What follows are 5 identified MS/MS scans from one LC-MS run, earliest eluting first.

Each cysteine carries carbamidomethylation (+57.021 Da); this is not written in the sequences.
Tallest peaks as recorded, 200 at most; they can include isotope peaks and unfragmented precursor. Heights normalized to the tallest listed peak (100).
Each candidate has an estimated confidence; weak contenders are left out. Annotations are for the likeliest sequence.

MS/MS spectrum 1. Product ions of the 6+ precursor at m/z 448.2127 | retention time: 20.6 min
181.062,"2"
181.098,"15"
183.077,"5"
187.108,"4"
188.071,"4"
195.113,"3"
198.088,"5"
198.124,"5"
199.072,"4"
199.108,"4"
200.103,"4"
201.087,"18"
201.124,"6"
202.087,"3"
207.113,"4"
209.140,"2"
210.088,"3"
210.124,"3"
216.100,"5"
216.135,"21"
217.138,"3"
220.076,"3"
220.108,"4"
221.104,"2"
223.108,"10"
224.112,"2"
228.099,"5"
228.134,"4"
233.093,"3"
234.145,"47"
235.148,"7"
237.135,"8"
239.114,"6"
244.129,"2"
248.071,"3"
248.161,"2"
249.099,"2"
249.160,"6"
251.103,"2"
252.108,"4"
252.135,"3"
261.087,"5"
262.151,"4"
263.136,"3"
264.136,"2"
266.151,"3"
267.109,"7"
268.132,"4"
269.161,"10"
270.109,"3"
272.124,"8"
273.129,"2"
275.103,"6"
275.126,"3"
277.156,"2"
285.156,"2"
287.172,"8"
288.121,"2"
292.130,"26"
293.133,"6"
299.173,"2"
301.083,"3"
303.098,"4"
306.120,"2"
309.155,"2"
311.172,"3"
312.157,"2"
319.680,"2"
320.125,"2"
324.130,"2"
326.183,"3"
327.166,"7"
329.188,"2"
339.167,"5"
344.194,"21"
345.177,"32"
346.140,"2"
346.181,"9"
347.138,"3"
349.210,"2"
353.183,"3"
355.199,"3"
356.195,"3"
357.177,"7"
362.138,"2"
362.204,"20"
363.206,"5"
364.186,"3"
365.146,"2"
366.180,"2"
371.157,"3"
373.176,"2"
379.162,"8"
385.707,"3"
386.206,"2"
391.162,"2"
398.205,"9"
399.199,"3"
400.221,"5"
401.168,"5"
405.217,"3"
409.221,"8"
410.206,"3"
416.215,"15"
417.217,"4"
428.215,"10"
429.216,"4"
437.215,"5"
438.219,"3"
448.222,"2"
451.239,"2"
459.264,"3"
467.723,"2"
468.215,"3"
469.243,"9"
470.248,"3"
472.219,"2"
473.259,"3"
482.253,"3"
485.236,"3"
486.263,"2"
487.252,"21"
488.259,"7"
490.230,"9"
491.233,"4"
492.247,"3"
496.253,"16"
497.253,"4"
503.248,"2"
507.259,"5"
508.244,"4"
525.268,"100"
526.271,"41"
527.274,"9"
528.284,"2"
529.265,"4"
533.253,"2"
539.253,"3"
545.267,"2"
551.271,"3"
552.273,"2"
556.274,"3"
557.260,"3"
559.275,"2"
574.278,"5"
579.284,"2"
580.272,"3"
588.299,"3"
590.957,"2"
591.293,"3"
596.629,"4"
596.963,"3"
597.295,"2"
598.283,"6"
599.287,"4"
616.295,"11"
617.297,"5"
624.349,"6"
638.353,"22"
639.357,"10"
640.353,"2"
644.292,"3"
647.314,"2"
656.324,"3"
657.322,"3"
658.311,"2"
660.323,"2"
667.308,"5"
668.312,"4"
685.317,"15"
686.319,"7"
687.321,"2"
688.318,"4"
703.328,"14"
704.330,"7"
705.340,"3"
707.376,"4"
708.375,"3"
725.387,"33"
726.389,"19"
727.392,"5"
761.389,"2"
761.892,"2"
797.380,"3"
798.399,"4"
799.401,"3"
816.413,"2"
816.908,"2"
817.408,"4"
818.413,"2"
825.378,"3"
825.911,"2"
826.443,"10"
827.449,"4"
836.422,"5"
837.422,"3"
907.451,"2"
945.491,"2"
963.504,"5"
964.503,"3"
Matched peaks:
262.151 y2 +SR
409.221 y3 +F
496.253 y4 +S
624.349 y5 +K
826.443 y7 +TT
963.504 y8 +H
482.253 y8²⁺
761.389 y13²⁺
825.911 y14²⁺ +E
596.629 y15³⁺ +H
365.146 b3 +NSY
405.217 y7-NH3²⁺
945.491 y8-H2O
347.138 b3-H2O
497.253 y4 isotope
596.963 y15³⁺ isotope
597.295 y15³⁺ 2nd isotope
761.892 y13²⁺ isotope
827.449 y7 isotope
964.503 y8 isotope
Call: NSYSCSVVHEGLHNHHTTKSFSR
Estimated confidence: 0.90
Close rivals: none
Formula: C113H170N38O37S; Matched intensity: 7%; Neutral mass: 2683.233 Da; Residues whose order the peaks leave open: N1-Y3, S4-V8, G11-H15, S22-R23
Probably co-isolated: SKAEAESLYQSK (3+), giving b2 216.135, y2 234.145, b3 287.172, y3 362.204, b4 416.215, b5 487.252, y4 525.268, b6 616.295, y5 638.353, b7 703.328, y6 725.387, b8 816.413

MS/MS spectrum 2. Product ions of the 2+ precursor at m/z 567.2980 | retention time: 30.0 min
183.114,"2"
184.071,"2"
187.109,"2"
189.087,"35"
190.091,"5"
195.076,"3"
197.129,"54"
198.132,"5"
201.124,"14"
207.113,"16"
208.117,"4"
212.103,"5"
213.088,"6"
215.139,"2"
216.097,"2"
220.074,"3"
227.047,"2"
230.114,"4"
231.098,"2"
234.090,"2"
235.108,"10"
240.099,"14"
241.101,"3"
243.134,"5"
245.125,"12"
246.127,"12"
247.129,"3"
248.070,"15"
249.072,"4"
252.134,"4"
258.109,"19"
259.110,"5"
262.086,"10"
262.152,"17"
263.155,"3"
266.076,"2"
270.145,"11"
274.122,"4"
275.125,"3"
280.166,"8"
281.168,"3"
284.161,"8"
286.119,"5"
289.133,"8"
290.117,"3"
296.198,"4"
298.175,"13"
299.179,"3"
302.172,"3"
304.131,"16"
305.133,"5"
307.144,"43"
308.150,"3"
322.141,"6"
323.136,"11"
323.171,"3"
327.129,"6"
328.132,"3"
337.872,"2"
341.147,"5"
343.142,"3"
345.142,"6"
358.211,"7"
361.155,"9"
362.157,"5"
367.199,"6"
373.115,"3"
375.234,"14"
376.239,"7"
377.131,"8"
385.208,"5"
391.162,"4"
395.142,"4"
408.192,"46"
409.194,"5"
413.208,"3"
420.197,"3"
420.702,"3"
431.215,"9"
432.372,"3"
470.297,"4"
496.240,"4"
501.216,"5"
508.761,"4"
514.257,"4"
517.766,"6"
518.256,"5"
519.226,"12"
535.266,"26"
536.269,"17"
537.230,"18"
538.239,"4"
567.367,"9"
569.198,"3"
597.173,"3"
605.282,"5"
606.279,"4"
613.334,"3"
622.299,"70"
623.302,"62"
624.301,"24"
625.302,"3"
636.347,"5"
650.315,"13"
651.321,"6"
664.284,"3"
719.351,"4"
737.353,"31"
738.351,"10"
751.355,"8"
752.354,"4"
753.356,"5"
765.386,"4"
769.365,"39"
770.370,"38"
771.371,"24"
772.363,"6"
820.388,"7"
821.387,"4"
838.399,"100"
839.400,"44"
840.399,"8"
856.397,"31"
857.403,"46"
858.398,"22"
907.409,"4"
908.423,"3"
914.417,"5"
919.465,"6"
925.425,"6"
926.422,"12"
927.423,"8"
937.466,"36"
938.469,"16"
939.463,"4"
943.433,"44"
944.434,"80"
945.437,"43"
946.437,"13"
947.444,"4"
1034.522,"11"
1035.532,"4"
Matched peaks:
307.144 y2 +CK
408.192 y3 +T
537.230 y4 +E
650.315 y5 +L
737.353 y6 +S
838.399 y7 +T
937.466 y8 +V
1034.522 y9 +P
517.766 y9²⁺
197.129 b2 +VP
296.198 b3 +V
289.133 y2-H2O
290.117 y2-NH3
391.162 y3-NH3
519.226 y4-H2O
820.388 y7-H2O
919.465 y8-H2O
508.761 y9-H2O²⁺
280.166 int PVT-H2O
284.161 int TSL-H2O
298.175 int PVT
302.172 int TSL
385.208 int PVTS
431.215 int TSLE
198.132 b2 isotope
281.168 int PVT-H2O isotope
299.179 int PVT isotope
308.150 y2 isotope
409.194 y3 isotope
538.239 y4 isotope
651.321 y5 isotope
738.351 y6 isotope
821.387 y7-H2O isotope
839.400 y7 isotope
840.399 y7 2nd isotope
938.469 y8 isotope
1035.532 y9 isotope
Call: VPVTSLETCK
Estimated confidence: 0.99
Close rivals: none
Formula: C48H84N12O17S; Matched intensity: 33%; Neutral mass: 1132.581 Da; Residues whose order the peaks leave open: C9-K10
Probably co-isolated: STSSFSCLSR (2+), giving b2 189.087, y2 262.152, y3 375.234, y4 535.266, y5 622.299, y6 769.365, y7 856.397, y8 943.433

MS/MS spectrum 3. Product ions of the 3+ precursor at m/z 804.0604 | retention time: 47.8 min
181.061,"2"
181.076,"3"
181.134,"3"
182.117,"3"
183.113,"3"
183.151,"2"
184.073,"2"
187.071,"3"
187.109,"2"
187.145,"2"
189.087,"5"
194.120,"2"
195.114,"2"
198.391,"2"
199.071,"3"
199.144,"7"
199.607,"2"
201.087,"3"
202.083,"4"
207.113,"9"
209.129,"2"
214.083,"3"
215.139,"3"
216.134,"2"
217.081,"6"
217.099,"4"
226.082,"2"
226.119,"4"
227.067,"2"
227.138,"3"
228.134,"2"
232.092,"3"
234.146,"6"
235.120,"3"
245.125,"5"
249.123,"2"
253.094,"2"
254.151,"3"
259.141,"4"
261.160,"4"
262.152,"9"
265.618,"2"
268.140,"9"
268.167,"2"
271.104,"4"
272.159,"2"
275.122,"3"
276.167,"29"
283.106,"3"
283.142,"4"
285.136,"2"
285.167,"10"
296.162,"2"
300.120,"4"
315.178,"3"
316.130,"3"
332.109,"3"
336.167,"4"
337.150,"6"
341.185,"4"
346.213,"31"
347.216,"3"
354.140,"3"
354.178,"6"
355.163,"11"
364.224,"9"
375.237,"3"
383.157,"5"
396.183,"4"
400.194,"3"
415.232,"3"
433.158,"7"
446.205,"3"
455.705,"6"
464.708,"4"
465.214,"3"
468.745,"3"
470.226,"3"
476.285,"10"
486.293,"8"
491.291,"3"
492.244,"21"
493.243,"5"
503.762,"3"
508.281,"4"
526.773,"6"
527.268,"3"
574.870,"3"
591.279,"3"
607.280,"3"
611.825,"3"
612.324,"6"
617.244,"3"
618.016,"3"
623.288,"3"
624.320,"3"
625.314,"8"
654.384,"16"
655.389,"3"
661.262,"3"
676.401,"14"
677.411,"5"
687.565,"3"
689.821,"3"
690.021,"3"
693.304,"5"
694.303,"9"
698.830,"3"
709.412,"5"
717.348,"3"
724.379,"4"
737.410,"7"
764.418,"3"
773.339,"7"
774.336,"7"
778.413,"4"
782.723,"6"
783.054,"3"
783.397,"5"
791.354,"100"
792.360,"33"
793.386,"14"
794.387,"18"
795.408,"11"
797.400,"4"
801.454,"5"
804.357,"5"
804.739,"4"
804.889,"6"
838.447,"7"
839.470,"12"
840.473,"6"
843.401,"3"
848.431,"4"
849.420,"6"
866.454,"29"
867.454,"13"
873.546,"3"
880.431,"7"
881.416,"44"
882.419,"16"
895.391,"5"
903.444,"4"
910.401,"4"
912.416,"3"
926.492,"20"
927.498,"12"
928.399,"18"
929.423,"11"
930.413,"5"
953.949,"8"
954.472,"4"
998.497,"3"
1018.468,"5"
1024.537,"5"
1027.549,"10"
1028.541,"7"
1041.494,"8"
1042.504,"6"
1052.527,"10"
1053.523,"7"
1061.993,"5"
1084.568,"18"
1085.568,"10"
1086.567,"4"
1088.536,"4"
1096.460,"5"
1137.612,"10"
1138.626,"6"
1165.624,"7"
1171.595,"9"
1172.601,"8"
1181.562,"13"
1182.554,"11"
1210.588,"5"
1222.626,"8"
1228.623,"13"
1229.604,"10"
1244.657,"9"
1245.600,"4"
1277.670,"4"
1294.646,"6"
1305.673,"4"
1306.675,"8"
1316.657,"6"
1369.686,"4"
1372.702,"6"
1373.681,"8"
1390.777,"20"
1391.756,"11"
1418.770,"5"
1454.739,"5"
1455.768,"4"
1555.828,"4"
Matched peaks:
276.167 y2 +TR
492.244 y4 +SE
607.280 y5 +D
694.303 y6 +S
791.354 y7 +P
396.183 y7²⁺
928.399 y8 +H
464.708 y8²⁺
1041.494 y9 +I
623.288 y11²⁺ +GM[Oxidation]
285.167 b2 +QR
624.320 b6
737.410 b7 +L
866.454 b8 +E
1052.527 b9 +W
526.773 b9²⁺
1165.624 b10 +I
1222.626 b11 +G
611.825 b11²⁺
1369.686 b12 +M[Oxidation]
259.141 y2-NH3
773.339 y7-H2O
910.401 y8-H2O
455.705 y8-H2O²⁺
1181.562 y11-CH4SO
591.279 y11-CH4SO²⁺
1294.646 y12-CH4SO
268.140 b2-NH3
848.431 b8-H2O
849.420 b8-NH3
1305.673 b12-CH4SO
1555.828 b14-CH4SO
709.412 a7
1024.537 a9
782.723 p-CH4SO³⁺
283.142 int PGQ
300.120 int PSD
332.109 int DSE
433.158 int DSET
617.244 int PSDSET
465.214 y8²⁺ isotope
774.336 y7-H2O isotope
783.054 p-CH4SO³⁺ isotope
792.360 y7 isotope
867.454 b8 isotope
1042.504 y9 isotope
1053.523 b9 isotope
Call: QRPGQGLEWIGM[Oxidation]IHPSDSETR
Estimated confidence: 0.99
Close rivals: none
Formula: C102H160N32O34S; Matched intensity: 35%; Neutral mass: 2409.159 Da; Residues whose order the peaks leave open: Q1-R2, P3-G6, S18-E19, T20-R21

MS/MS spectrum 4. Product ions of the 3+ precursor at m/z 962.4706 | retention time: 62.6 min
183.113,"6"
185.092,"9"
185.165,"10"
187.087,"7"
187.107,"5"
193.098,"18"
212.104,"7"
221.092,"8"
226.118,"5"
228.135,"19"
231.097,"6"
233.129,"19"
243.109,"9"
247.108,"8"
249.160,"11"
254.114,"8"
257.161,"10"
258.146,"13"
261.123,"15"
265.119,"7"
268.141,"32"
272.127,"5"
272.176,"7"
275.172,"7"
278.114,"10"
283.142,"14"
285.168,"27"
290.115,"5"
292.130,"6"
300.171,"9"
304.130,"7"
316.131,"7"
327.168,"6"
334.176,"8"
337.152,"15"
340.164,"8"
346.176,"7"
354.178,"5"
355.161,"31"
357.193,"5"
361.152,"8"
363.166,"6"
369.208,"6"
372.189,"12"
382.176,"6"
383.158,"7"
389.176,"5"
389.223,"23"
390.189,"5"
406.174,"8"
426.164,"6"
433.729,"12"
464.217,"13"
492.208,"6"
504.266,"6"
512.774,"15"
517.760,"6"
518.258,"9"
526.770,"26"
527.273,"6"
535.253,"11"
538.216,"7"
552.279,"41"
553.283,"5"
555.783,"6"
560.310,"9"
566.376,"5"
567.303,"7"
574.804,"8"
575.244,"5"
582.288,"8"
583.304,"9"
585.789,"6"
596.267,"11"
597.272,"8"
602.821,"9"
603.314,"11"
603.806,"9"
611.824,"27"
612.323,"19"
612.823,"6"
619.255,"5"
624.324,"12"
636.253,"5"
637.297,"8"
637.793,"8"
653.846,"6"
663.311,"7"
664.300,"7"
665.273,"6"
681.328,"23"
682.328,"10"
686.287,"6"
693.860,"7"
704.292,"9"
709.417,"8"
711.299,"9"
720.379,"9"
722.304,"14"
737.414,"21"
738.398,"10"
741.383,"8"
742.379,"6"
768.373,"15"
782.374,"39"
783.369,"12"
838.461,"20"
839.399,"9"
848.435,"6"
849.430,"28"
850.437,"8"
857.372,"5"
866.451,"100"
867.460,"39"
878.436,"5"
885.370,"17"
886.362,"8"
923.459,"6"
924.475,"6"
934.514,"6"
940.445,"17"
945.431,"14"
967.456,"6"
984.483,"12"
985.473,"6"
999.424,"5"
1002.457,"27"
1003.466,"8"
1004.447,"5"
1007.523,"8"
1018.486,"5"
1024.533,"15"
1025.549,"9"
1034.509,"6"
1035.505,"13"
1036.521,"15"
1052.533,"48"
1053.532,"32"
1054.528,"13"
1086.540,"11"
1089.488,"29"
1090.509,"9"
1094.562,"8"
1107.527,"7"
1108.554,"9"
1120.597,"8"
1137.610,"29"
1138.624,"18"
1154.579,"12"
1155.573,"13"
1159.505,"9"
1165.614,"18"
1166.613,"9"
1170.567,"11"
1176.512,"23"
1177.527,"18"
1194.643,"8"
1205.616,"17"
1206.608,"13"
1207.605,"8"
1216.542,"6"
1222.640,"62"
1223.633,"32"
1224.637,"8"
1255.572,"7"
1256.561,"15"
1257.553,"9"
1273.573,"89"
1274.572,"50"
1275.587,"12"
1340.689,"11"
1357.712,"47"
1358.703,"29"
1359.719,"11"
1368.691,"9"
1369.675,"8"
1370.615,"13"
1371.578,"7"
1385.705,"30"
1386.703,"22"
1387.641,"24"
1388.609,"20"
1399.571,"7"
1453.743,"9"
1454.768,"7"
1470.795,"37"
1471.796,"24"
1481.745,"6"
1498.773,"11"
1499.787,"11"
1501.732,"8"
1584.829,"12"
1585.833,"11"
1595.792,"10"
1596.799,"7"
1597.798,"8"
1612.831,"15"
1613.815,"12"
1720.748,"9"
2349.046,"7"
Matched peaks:
285.168 b2 +QR
567.303 b5 +PGQ
624.324 b6 +G
737.414 b7 +L
369.208 b7²⁺
866.451 b8 +E
433.729 b8²⁺
1052.533 b9 +W
526.770 b9²⁺
1165.614 b10 +I
583.304 b10²⁺
1222.640 b11 +G
611.824 b11²⁺
268.141 b2-NH3
720.379 b7-NH3
848.435 b8-H2O
849.430 b8-NH3
1034.509 b9-H2O
1035.505 b9-NH3
517.760 b9-H2O²⁺
518.258 b9-NH3²⁺
574.804 b10-NH3²⁺
1205.616 b11-NH3
602.821 b11-H2O²⁺
603.314 b11-NH3²⁺
709.417 a7
838.461 a8
1024.533 a9
1194.643 a11
243.109 int GQG
283.142 int PGQ
340.164 int PGQG
357.193 int WIG
504.266 int GWIF
582.288 int PGQGLE
527.273 b9²⁺ isotope
612.323 b11²⁺ isotope
612.823 b11²⁺ 2nd isotope
850.437 b8-NH3 isotope
867.460 b8 isotope
1053.532 b9 isotope
1054.528 b9 2nd isotope
1166.613 b10 isotope
1223.633 b11 isotope
1224.637 b11 2nd isotope
Call: QRPGQGLEWIGWIFPGSGSTYYTER
Estimated confidence: 0.85
Close rivals: none
Formula: C133H189N35O38; Matched intensity: 30%; Neutral mass: 2884.390 Da; Residues whose order the peaks leave open: Q1-R2, P3-Q5, W12-R25

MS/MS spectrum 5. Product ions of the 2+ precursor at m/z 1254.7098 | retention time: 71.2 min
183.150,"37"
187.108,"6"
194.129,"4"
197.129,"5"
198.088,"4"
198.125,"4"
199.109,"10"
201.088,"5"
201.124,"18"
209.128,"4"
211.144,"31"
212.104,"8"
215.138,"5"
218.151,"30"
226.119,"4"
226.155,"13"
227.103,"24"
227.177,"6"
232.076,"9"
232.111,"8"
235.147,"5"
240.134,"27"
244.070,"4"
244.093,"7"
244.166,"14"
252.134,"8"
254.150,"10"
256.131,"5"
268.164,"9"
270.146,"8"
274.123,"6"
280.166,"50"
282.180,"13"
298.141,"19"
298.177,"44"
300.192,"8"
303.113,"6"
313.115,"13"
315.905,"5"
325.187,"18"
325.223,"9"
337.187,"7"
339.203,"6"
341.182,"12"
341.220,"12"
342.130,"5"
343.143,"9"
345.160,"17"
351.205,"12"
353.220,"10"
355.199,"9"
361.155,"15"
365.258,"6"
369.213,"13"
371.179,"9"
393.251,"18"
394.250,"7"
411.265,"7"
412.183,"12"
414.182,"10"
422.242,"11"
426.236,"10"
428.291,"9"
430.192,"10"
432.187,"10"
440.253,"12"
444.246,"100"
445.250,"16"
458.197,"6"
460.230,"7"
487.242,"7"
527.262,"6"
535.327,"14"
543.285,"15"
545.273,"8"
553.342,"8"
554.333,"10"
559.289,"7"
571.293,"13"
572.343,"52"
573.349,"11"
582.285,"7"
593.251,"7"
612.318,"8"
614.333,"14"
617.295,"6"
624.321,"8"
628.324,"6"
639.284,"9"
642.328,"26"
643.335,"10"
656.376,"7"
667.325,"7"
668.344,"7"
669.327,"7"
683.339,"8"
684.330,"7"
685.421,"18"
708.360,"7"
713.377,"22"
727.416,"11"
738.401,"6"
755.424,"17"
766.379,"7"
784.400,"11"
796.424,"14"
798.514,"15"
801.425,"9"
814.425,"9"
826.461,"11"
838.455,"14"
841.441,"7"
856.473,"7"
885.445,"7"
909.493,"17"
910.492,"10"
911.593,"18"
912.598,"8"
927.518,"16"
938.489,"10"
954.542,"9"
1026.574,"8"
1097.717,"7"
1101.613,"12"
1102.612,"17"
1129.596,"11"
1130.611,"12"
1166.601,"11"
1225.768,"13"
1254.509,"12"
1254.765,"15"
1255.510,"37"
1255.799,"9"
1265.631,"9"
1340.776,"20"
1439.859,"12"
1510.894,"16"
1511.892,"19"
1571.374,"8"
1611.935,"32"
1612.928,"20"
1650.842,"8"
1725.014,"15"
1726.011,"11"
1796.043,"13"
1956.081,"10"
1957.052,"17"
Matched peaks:
218.151 y2 +AK
444.246 y4 +PE
572.343 y5 +K
685.421 y6 +L
798.514 y7 +L
911.593 y8 +L
1097.717 y10 +SV
1225.768 y11 +Q
1340.776 y12 +D
1439.859 y13 +V
1510.894 y14 +A
1611.935 y15 +T
1725.014 y16 +L
1796.043 y17 +A
1956.081 y18 +C
240.134 b3 +AAP
353.220 b4 +L
440.253 b5 +S
553.342 b6 +L
713.377 b7 +C
784.400 b8 +A
201.124 y2-NH3
426.236 y4-H2O
554.333 y5-H2O
1026.574 y19-NH3²⁺
422.242 b5-H2O
535.327 b6-H2O
766.379 b8-H2O
1265.631 b13-H2O
325.223 a4
280.166 int PLS-H2O
282.180 int APL
298.141 int PEA
298.177 int PLS
300.192 int SVL
337.187 int KPE-H2O
343.143 int SLC-H2O
345.160 int LCA
355.199 int KPE
361.155 int SLC
369.213 int APLS
411.265 int PLSL
430.192 int VDQS
571.293 int PLSLC
642.328 int PLSLCA
445.250 y4 isotope
573.349 y5 isotope
643.335 int PLSLCA isotope
912.598 y8 isotope
1511.892 y14 isotope
1612.928 y15 isotope
1726.011 y16 isotope
Call: AAPLSLCALTAVDQSVLLLKPEAK
Estimated confidence: 0.99
Close rivals: none
Formula: C112H194N28O34S; Matched intensity: 49%; Neutral mass: 2507.405 Da; Residues whose order the peaks leave open: A1-P3, S15-V16, P21-E22, A23-K24

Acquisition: The proteins had been digested by trypsin. For these measurements the instrument was Q Exactive and fragmentation was done by HCD.